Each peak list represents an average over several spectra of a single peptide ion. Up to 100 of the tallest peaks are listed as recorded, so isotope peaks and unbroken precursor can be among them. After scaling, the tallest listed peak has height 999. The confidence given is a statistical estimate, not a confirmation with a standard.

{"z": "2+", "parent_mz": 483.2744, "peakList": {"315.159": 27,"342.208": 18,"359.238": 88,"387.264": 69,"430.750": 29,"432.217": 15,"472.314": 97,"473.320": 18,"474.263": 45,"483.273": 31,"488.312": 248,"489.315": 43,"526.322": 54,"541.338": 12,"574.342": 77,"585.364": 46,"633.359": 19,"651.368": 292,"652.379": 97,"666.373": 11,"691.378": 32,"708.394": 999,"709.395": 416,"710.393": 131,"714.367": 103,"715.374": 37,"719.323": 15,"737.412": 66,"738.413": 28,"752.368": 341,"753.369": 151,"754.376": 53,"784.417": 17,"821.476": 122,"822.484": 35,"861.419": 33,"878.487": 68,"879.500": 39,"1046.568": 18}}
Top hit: SGLGYTIVR
Posterior probability: 99%
Matched intensity: 68%
Bonds covered: 6 of 8
Peaks accounted for: 315.159 is b4; 387.264 is y3; 430.750 is y8-H2O++; 474.263 is prec-H2O++; 483.273 is prec++; 488.312 is y4; 489.315 is y4 isotope; 633.359 is y5-H2O; 651.368 is y5; 652.379 is y5 isotope; 691.378 is y6-NH3; 708.394 is y6; 709.395 is y6 isotope; 710.393 is y6 2nd isotope; 821.476 is y7; 822.484 is y7 isotope; 878.487 is y8; 879.500 is y8 isotope

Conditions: Species of origin: Zea mays. Fragmentation technique: CID.